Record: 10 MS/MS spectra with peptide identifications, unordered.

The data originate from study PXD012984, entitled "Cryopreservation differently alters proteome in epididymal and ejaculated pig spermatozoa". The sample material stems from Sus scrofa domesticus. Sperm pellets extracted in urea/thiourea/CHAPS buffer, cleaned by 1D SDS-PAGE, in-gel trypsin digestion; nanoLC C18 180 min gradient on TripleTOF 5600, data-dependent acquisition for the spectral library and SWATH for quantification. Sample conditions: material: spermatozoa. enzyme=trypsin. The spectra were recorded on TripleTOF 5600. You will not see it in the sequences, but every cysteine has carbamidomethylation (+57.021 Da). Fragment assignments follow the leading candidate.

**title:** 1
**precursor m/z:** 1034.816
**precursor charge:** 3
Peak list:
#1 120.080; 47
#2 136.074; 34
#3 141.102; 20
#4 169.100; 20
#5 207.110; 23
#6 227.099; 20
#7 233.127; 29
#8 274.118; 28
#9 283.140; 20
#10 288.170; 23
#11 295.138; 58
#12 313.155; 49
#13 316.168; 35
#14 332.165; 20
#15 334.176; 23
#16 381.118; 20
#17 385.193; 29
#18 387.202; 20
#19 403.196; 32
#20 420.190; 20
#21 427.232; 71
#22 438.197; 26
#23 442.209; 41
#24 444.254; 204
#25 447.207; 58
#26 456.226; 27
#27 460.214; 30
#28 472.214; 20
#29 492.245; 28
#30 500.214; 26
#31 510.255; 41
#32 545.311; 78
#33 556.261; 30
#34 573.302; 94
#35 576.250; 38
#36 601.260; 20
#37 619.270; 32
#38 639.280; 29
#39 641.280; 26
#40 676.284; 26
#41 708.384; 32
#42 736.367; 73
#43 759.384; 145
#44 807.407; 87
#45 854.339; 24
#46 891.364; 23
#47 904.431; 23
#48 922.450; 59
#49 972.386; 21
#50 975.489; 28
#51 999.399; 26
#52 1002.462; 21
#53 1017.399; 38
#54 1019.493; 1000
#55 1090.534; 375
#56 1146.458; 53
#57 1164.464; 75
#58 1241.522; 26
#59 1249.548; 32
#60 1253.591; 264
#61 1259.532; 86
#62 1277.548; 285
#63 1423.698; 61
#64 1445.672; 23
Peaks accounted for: 120.080 is immonium F, 136.074 is immonium Y, 316.168 is internal PAF, 334.176 is internal GLY, 403.196 is internal PAFS, 427.232 is y4-NH3, 444.254 is y4, 447.207 is internal PYW, 510.255 is y8++, 573.302 is y5, 576.250 is internal PYWE, 619.270 is b6-H2O, 676.284 is b7-H2O, 759.384 is y6, 854.339 is b8, 904.431 is y7-H2O, 922.450 is y7, 999.399 is b9-H2O, 1002.462 is y8-NH3, 1017.399 is b9, 1019.493 is y8, 1090.534 is y9, 1146.458 is b10-H2O, 1164.464 is b10, 1253.591 is y10, 1259.532 is b11-H2O, 1277.548 is b11, 1423.698 is y12
Match: EVGTSYGCYFIPAFSGLYAPYWEPTAR
Probability: 90%
Modified residues: only the fixed ones; Formula: C147H200N32O41S; Neutral mass: 3101.426 Da

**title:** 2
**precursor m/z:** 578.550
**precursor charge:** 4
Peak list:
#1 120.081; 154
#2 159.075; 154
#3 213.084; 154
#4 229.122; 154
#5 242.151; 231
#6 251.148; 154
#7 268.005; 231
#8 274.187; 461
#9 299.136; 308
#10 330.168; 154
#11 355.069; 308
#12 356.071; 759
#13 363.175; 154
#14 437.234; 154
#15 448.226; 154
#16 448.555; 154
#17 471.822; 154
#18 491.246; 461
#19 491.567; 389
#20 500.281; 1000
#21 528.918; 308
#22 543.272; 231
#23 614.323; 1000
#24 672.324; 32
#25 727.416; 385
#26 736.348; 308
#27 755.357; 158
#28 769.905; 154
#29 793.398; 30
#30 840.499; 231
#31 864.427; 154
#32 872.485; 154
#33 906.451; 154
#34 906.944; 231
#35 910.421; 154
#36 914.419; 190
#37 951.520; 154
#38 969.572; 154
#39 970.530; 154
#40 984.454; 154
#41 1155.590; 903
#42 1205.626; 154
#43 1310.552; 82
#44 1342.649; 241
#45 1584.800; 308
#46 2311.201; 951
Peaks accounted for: 120.081 is immonium F, 159.075 is b2, 274.187 is y2, 448.226 is b12+++, 500.281 is y4, 614.323 is y5, 727.416 is y6, 736.348 is b13++, 840.499 is y7, 906.451 is b16++, 951.520 is y8-H2O, 1342.649 is b12
Match: TGDNRKETFVGHELINPEVR
Probability: 90%
Modified residues: none; Formula: C99H159N31O33; Neutral mass: 2310.171 Da

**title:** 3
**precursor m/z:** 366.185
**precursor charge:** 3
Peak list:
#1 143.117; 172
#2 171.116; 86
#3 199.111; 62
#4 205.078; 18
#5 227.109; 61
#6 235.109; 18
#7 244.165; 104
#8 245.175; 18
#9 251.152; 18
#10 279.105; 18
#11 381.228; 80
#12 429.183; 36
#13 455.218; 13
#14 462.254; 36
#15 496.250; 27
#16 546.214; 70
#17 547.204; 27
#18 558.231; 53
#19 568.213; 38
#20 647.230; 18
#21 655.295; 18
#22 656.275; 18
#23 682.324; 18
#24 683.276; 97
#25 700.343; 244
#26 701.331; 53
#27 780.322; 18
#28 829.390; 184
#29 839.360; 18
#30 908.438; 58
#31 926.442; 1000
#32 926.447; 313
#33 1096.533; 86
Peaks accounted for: 143.117 is a2, 171.116 is b2, 244.165 is y2, 381.228 is y3, 455.218 is y8-NH3++, 496.250 is y4, 682.324 is y6-H2O, 700.343 is y6, 829.390 is y7, 908.438 is y8-H2O, 926.442 is y8
Match: GLPEGFDHPK
Probability: 99%
Modified residues: none; Formula: C50H73N13O15; Neutral mass: 1095.533 Da

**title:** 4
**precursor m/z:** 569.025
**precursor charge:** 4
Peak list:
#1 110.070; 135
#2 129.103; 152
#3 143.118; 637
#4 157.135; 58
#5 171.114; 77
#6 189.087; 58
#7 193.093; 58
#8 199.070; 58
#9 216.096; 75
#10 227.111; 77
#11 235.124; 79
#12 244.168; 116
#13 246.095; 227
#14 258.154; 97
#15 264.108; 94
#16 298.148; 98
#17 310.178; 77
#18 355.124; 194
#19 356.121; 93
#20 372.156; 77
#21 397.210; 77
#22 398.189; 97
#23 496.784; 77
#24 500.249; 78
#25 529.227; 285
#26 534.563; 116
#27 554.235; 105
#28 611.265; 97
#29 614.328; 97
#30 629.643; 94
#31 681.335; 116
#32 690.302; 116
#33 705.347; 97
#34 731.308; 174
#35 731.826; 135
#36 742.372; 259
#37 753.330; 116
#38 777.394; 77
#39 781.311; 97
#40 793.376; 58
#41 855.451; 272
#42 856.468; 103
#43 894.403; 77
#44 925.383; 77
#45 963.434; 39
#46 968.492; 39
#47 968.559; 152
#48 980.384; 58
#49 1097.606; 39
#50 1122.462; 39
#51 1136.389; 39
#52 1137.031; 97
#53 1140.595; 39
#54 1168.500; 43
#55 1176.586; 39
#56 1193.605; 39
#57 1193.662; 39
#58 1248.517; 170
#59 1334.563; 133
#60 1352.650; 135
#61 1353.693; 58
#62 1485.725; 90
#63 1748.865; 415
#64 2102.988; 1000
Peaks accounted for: 110.070 is immonium H, 129.103 is y1-H2O, 143.118 is a2, 171.114 is b2, 397.210 is internal PEAV, 500.249 is y4, 742.372 is y6, 855.451 is y7, 968.559 is y8, 1168.500 is b11, 1352.650 is y11, 1748.865 is y15, 2102.988 is y18
Match: GIGCHPEAVCSHIIIESHEK
Probability: 90%
Modified residues: only the fixed ones; Formula: C96H153N29O31S2; Neutral mass: 2272.071 Da

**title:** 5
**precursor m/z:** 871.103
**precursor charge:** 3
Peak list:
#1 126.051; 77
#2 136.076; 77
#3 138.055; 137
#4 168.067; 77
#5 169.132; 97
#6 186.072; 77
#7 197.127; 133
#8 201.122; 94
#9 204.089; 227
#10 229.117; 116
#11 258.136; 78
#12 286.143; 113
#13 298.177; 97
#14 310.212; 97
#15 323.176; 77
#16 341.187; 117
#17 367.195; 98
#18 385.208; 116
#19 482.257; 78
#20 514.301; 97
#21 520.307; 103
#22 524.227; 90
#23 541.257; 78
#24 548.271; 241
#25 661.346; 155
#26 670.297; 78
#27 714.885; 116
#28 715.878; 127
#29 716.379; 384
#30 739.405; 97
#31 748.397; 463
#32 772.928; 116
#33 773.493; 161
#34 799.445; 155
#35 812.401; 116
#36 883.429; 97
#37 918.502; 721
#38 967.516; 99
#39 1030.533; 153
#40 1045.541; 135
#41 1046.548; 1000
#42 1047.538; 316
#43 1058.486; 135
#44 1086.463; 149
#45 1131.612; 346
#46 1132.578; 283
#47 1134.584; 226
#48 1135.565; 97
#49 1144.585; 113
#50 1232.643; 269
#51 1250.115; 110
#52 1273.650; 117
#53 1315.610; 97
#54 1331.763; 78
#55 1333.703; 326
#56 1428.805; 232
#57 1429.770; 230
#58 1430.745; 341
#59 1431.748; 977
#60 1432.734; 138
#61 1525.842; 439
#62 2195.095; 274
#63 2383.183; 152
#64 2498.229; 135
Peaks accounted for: 201.122 is a2, 229.117 is b2, 286.143 is b3, 298.177 is internal PVT, 548.271 is y5, 714.885 is y15++, 748.397 is y7, 918.502 is y9, 967.516 is y20++, 1047.538 is y21++, 1086.463 is b10, 1131.612 is y12, 1232.643 is y13, 1428.805 is y15, 1525.842 is y16, 2195.095 is y22, 2383.183 is y24, 2498.229 is y25
Match: IDGMTCSLAHPPVTGGVGLSIGQTSR
Probability: 99%
Modified residues: only the fixed ones; Formula: C109H183N33O37S2; Neutral mass: 2610.287 Da

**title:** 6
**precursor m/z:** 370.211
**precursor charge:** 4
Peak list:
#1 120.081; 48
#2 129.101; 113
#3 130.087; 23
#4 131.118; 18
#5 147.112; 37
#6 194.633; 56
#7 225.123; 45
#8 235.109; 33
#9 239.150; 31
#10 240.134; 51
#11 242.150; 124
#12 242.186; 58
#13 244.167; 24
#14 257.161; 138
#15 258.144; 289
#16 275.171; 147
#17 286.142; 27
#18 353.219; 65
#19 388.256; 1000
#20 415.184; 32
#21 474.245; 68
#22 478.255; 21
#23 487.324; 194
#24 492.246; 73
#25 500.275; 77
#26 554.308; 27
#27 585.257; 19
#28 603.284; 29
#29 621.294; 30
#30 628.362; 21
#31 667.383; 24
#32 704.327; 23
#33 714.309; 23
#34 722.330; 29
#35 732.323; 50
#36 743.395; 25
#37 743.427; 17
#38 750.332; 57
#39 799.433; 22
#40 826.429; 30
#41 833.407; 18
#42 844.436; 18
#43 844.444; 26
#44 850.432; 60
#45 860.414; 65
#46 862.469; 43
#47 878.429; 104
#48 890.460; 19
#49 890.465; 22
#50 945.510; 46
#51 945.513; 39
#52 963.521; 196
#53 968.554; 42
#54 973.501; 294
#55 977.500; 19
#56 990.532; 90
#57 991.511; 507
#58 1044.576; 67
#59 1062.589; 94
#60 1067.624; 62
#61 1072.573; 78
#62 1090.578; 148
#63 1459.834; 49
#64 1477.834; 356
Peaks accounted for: 120.081 is immonium F, 129.101 is y1-H2O, 130.087 is y1-NH3, 147.112 is y1, 194.633 is y3++, 242.150 is internal LQ, 242.186 is b2, 244.167 is y4++, 257.161 is y2-H2O, 258.144 is y2-NH3, 275.171 is y2, 353.219 is b3-H2O, 388.256 is y3, 487.324 is y4, 492.246 is internal KDFT, 500.275 is b4, 554.308 is y9++, 628.362 is b5, 743.395 is b6, 862.469 is a7, 890.460 is b7, 963.521 is a8, 973.501 is b8-H2O, 991.511 is b8, 1062.589 is a9, 1072.573 is b9-H2O, 1090.578 is b9, 1477.834 is precursor
Match: IKEEKDFTVLQK
Probability: 99%
Modified residues: none; Formula: C67H112N16O21; Neutral mass: 1476.815 Da

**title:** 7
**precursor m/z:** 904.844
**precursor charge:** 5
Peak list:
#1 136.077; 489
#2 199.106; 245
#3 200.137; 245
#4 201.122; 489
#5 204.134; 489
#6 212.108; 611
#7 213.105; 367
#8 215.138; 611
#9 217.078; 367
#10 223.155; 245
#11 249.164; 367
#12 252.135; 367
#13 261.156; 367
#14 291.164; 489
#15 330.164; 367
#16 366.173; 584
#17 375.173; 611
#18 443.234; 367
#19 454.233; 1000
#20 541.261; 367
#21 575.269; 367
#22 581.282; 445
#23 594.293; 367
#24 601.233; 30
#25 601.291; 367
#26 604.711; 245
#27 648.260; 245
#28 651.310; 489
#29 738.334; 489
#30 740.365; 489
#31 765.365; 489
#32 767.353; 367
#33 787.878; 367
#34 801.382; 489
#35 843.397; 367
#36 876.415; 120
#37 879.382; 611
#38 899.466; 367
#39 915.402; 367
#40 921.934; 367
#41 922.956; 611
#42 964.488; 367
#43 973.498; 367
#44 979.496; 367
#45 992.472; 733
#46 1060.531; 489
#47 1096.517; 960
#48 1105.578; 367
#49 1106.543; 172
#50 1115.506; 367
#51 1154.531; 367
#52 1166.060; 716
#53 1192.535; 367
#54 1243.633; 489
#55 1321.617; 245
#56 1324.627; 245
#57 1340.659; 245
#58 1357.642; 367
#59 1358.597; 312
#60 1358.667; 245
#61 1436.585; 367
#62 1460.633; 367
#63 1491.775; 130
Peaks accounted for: 136.077 is immonium Y, 201.122 is b2, 204.134 is y2, 291.164 is y3, 330.164 is internal TID, 454.233 is y4, 601.291 is y5, 651.310 is internal PTTVDH, 801.382 is b14++, 879.382 is y7, 921.934 is y16++, 922.956 is b16-NH3++, 992.472 is y8, 1105.578 is y9, 1321.617 is y23-NH3++, 1357.642 is y11
Match: SLISNHDM[Oxidation]KTTDELFITIDPNYLSPTTVDHLLDYFYSGK
Probability: 90%
Modified residues: oxidation on M8; Formula: C204H307N47O67S; Neutral mass: 4519.184 Da

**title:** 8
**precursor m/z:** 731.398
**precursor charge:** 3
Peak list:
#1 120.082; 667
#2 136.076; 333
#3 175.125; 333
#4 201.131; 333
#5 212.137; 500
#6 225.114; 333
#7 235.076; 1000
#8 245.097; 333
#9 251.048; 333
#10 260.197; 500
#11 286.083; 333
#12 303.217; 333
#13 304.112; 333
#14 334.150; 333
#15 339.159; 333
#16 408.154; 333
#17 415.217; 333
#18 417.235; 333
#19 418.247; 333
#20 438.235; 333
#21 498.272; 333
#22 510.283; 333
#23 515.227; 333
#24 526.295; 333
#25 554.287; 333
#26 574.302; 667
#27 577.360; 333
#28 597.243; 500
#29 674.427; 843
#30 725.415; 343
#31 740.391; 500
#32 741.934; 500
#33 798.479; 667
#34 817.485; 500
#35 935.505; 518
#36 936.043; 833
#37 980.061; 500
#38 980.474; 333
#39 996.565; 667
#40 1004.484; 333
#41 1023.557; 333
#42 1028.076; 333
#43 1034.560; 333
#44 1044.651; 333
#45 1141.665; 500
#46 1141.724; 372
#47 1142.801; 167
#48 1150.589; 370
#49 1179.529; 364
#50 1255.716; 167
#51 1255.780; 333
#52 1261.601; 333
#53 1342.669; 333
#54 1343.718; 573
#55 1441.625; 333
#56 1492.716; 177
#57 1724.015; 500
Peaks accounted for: 120.082 is immonium F, 235.076 is b2, 260.197 is y2, 577.360 is y5, 597.243 is b5, 674.427 is y6, 741.934 is y13++, 798.479 is y14++, 936.043 is y16++, 1023.557 is b18++, 1044.651 is y9, 1255.716 is y11, 1261.601 is b11, 1724.015 is y15
Match: M[Oxidation]SSFQLNLNPLKEPLGFIK
Probability: 99%
Modified residues: oxidation on M1; Formula: C101H162N24O28S; Neutral mass: 2191.172 Da

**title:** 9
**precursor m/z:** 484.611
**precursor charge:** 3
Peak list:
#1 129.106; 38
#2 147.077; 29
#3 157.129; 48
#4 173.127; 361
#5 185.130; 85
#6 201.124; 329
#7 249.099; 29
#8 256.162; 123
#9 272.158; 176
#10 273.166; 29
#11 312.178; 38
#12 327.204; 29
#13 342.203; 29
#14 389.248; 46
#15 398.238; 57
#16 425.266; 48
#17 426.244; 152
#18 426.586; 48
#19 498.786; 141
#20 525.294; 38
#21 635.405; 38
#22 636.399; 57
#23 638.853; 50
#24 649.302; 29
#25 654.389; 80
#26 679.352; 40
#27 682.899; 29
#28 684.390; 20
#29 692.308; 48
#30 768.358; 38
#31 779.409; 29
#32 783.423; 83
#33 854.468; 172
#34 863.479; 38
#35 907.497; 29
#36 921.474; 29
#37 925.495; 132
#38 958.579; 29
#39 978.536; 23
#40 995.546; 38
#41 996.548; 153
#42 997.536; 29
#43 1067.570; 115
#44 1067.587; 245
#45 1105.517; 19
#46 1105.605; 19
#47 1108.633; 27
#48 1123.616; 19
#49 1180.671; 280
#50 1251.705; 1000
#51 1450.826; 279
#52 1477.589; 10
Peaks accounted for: 173.127 is a2, 185.130 is internal LA, 201.124 is b2, 272.158 is b3, 327.204 is internal ALAA, 498.786 is y9++, 525.294 is y10-H2O++, 654.389 is y5, 682.899 is y13++, 783.423 is y6, 854.468 is y7, 907.497 is y8-H2O, 925.495 is y8, 978.536 is y9-H2O, 996.548 is y9, 1067.587 is y10, 1180.671 is y11, 1251.705 is y12
Match: SLALAAAAEHKLEK
Probability: 99%
Modified residues: none; Formula: C64H110N18O20; Neutral mass: 1450.811 Da

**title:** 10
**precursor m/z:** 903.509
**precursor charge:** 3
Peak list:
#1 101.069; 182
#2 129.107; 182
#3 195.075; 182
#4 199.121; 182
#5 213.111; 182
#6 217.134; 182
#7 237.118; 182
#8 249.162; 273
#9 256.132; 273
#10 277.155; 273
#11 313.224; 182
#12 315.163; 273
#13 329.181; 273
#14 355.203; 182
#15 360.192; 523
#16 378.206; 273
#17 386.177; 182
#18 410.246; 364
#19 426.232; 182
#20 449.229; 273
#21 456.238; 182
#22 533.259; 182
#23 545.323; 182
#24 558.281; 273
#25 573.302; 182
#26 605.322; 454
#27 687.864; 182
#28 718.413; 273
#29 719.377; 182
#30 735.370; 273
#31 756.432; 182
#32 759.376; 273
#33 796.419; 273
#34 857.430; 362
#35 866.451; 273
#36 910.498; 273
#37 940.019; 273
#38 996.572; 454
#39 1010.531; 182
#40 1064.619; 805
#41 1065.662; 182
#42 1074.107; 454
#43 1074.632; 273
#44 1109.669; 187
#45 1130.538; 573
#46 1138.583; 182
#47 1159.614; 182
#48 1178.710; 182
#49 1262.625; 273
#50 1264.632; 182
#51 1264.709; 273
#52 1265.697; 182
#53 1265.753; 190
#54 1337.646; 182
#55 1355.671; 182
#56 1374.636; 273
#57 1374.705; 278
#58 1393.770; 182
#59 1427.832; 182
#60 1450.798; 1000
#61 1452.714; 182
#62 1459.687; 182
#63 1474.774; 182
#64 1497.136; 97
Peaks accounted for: 329.181 is y3-H2O, 360.192 is b3-H2O, 378.206 is b3, 718.413 is b7, 1064.619 is y10, 1074.107 is y22++, 1264.709 is y12, 1393.770 is y13, 1450.798 is y14
Match: ITYLAGVLGGTVLGESLGPSHLLLEAK
Probability: 90%
Modified residues: none; Formula: C124H206N30O37; Neutral mass: 2707.505 Da